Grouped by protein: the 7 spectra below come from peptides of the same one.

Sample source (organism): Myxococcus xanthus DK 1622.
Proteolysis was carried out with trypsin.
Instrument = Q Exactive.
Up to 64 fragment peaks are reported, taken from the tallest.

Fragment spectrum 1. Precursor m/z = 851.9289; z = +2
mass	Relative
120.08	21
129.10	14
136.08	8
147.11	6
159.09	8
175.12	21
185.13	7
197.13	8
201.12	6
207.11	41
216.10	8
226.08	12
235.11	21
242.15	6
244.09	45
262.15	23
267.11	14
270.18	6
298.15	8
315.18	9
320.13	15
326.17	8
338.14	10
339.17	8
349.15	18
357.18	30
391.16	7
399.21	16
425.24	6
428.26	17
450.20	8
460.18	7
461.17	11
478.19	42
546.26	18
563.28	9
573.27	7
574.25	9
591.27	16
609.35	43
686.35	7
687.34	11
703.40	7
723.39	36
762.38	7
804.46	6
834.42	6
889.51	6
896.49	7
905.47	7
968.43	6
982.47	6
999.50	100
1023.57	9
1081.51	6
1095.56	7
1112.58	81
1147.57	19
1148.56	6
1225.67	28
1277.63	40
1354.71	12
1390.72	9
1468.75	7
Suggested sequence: SFNELLFENPLHSR
Posterior probability: 99%
Peak annotations:
mz,ion
999.50,y8+
1112.58,y9+
244.09,int(NE)
609.35,y5+
478.19,b4+
207.11,a2+
723.39,y6+
357.18,int(NEL)
1225.67,y10+
262.15,y2+
235.11,b2+
175.12,y1+
120.08,Imm-F
349.15,b3+
591.27,b5+
399.21,y3+
1354.71,y11+
226.08,int(NE-H2O)
461.17,b4-NH3+
687.34,b6-NH3+
574.25,b5-NH3+
563.28,a5+
216.10,int(NE-CO)
450.20,a4+
573.27,b5-H2O+
1468.75,y12+
1095.56,y9-NH3+
686.35,b6-H2O+
460.18,b4-H2O+
391.16,int(FNE)
982.47,y8-NH3+
834.42,y7-H2O+

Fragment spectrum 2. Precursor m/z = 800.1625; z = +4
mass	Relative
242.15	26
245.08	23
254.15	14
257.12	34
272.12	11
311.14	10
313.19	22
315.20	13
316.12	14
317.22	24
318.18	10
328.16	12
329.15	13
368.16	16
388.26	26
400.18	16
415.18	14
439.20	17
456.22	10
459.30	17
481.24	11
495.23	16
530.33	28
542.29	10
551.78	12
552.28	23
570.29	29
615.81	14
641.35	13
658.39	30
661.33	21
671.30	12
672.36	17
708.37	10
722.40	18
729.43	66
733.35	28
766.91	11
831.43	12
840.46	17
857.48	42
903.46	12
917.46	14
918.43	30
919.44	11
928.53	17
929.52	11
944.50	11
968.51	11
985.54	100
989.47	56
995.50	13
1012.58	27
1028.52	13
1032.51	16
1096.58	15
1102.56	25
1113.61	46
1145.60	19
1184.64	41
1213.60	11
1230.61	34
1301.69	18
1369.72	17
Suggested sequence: AAEGAGLYGQALQIAVDEAGQAQGAQAQAAAVAK
Posterior probability: 99%
Peak annotations:
mz,ion
985.54,y11+
729.43,y8+
989.47,b11+
1113.61,y12+
857.48,y9+
1184.64,y13+
1230.61,b13+
257.12,int(GQA)
658.39,y7+
918.43,b10+
570.29,b7+
733.35,b8+
530.33,y6+
242.15,int(LQ)
388.26,y4+
1102.56,b12+
317.22,y3+
552.28,b7-H2O+
245.08,int(DE)
313.19,int(QAL)
840.46,y9-NH3+
439.20,b6-H2O+
1369.72,y15+
928.53,y10+
459.30,y5+
400.18,b5+
1096.58,y12-NH3+
415.18,int(AVDE)
316.12,int(DEA)
329.15,b4+
328.16,int(QAQ)
968.51,y11-NH3+
272.12,b3+
919.44,y20-NH3++
542.29,a7+
311.14,b4-H2O+

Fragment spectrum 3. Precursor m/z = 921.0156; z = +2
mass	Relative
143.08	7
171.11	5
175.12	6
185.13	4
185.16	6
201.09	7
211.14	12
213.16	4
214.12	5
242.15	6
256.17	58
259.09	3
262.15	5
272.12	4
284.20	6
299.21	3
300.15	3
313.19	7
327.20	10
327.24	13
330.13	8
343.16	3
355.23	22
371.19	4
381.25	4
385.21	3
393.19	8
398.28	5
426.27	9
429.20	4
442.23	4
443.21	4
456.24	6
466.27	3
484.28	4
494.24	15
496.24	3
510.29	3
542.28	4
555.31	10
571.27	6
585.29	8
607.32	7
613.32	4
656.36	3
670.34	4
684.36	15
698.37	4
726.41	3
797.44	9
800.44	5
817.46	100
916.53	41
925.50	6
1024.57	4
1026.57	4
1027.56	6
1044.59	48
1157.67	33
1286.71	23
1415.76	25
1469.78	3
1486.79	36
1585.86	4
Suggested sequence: AALVAEELQVPLLTMSR
Posterior probability: 99%
Peak annotations:
mz,ion
817.46,y7+
256.17,b3+
1044.59,y9+
916.53,y8+
1486.79,y13+
1157.67,y10+
1415.76,y12+
1286.71,y11+
355.23,b4+
684.36,b7+
494.24,y4+
327.24,a4+
211.14,int(PL)
555.31,b6+
426.27,b5+
797.44,b8+
393.19,y3+
330.13,int(AEE)
143.08,b2+
201.09,int(AE)
607.32,y5+
175.12,y1+
1027.56,y9-NH3+
185.16,int(LV-CO)
925.50,b9+
242.15,int(LQ)
284.20,int(ALV)
171.11,int(VA)
398.28,a5+
262.15,y2+
800.44,y7-NH3+
443.21,int(AEEL)
213.16,int(LV)
1024.57,b10+
1585.86,y14+
1026.57,y9-H2O+
371.19,int(ELQ)
429.20,int(VAEE)
185.13,int(AL)
656.36,a7+
259.09,int(EE)
1469.78,y13-NH3+
300.15,int(VAE)

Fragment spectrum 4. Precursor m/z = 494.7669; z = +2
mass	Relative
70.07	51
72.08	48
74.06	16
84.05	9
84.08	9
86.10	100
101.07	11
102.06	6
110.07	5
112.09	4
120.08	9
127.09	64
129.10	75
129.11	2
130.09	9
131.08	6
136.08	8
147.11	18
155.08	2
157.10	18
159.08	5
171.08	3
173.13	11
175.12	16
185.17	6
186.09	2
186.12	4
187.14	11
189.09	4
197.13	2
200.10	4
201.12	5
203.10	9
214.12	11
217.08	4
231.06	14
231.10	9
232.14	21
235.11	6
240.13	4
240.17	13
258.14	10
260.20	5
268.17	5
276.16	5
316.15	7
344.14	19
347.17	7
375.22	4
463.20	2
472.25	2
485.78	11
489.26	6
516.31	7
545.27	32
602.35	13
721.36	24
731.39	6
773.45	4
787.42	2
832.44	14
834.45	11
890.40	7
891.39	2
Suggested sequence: GVTEINVEK
Posterior probability: 99%
Peak annotations:
mz,ion
86.10,Imm-L/I
129.10,a2+
72.08,Imm-V
157.10,b2+
147.11,y1+
74.06,Imm-T
832.44,y7+
602.35,y5+
258.14,b3+
84.08,Imm-K-NH3
84.05,Imm-E-H2O
130.09,y1-NH3+
489.26,y4+
731.39,y6+
102.06,Imm-E
276.16,y2+
375.22,y3+
240.13,b3-H2O+

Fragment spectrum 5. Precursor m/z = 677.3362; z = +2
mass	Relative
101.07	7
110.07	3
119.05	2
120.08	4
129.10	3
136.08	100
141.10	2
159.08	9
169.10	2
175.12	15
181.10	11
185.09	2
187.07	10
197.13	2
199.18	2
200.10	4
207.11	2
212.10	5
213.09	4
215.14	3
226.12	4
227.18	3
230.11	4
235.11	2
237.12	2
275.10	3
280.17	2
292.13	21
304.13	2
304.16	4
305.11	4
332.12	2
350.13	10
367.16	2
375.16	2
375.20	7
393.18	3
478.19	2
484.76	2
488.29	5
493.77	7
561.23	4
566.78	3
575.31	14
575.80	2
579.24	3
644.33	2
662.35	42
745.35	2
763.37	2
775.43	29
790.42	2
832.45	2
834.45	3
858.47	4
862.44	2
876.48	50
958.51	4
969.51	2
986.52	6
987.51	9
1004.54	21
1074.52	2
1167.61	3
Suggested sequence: DAYQTLSSLAER
Posterior probability: 99%
Peak annotations:
mz,ion
136.08,Imm-Y
876.48,y8+
662.35,y6+
775.43,y7+
1004.54,y9+
292.13,int(YQ)
175.12,y1+
575.31,y5+
350.13,b3+
187.07,b2+
987.51,y9-NH3+
159.08,a2+
101.07,Imm-Q
493.77,y9-H2O++
986.52,y9-H2O+
212.10,int(QT-H2O)
488.29,y4+
230.11,int(QT)
561.23,b5-H2O+
304.16,y2+
858.47,y8-H2O+
393.18,int(YQT)
579.24,b5+
215.14,int(TL)
1167.61,y10+
197.13,int(TL-H2O)
375.16,int(YQT-H2O)
207.11,int(AY-CO)
332.12,b3-H2O+
644.33,y6-H2O+
478.19,b4+
235.11,int(AY)
Likely interfering peptide: RQEFTTVPDPANPGSFIR, 3+, precursor 678.01. Ions: b6+ 763.37, y7+ 790.42, b7+ 862.44, y9+ 958.51, b9+ 1074.52

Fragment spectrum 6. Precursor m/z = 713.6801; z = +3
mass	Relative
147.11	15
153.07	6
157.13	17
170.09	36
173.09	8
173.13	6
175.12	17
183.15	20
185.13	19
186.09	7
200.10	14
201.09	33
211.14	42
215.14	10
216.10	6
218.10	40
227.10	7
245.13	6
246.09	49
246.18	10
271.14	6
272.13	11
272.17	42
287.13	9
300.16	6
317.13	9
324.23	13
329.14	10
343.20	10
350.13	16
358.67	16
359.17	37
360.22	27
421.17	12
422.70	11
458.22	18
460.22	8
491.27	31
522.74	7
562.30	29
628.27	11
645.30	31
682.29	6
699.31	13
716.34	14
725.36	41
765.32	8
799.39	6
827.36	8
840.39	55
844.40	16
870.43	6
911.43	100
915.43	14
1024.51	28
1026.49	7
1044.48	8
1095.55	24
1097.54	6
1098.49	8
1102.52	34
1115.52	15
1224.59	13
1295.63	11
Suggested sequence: NMLTNAAQAEAIADYAMNVK
Posterior probability: 99%
Peak annotations:
mz,ion
911.43,y8+
840.39,y7+
246.09,b2+
725.36,y6+
218.10,a2+
359.17,b3+
201.09,int(AE)
645.30,b6+
491.27,y4+
562.30,y5+
1024.51,y9+
360.22,y3+
1095.55,y10+
185.13,int(AI)
157.13,int(AI-CO)
844.40,b8+
350.13,int(ADY)
147.11,y1+
1115.52,b11+
200.10,int(AQ)
716.34,b7+
915.43,b9+
699.31,b7-NH3+
1224.59,y11+
421.17,int(ADYA)
1295.63,y12+
272.13,int(AEA)
628.27,b6-NH3+
215.14,int(LT)
343.20,y3-NH3+
329.14,int(QAE)
246.18,y2+
317.13,int(AMN)
287.13,int(TNA)
1044.48,b10+
173.09,int(AE-CO)
827.36,b8-NH3+
460.22,b4+
1098.49,b11-NH3+
186.09,int(NA)
300.16,int(IAD)
271.14,int(AAQ)
216.10,int(TN)

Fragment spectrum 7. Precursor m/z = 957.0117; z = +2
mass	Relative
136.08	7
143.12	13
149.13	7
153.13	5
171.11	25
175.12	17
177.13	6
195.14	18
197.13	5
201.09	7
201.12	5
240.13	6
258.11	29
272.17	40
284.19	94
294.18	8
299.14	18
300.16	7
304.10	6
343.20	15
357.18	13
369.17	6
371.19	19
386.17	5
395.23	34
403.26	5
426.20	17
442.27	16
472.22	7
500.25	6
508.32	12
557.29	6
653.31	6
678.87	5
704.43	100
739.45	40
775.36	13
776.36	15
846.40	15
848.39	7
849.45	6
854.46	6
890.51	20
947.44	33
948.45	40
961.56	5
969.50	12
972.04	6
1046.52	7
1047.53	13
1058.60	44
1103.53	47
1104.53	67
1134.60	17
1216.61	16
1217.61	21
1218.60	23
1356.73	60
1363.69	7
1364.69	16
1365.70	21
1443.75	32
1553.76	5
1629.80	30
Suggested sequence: VAEGLSPSNPAWPVITFK
Posterior probability: 99%
Peak annotations:
mz,ion
704.43,y6+
1356.73,y12+
1058.60,y9+
395.23,y3+
1443.75,y13+
258.11,int(AEG)
171.11,b2+
890.51,y7+
371.19,int(AEGL)
299.14,int(PSN)
143.12,a2+
357.18,b4+
508.32,y4+
294.18,y2+
300.16,b3+
653.31,int(PSNPAW)
557.29,b6+
961.56,y8+
678.87,y12++
386.17,int(SPSN)
Likely interfering peptide: LDMGMFLGVTAGSTEEPR, 2+, precursor 955.95. Ions: y1+ 175.12, y2+ 272.17, y7+ 775.36, y8+ 846.40, y9+ 947.44, y10+ 1046.52, y11+ 1103.53, y12+ 1216.61, y13+ 1363.69

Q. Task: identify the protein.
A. Conserved domain protein (MXAN_0751, Q1DEA6).

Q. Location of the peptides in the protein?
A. SFNELLFENPLHSR (123-136), DAYQTLSSLAER (156-167), AAEGAGLYGQALQIAVDEAGQAQGAQAQAAAVAK (183-216), VAEGLSPSNPAWPVITFK (233-250), AALVAEELQVPLLTMSR (374-390), NMLTNAAQAEAIADYAMNVK (404-423), GVTEINVEK (704-712).

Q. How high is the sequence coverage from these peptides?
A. Coverage by residue: 124 of 726 (17%).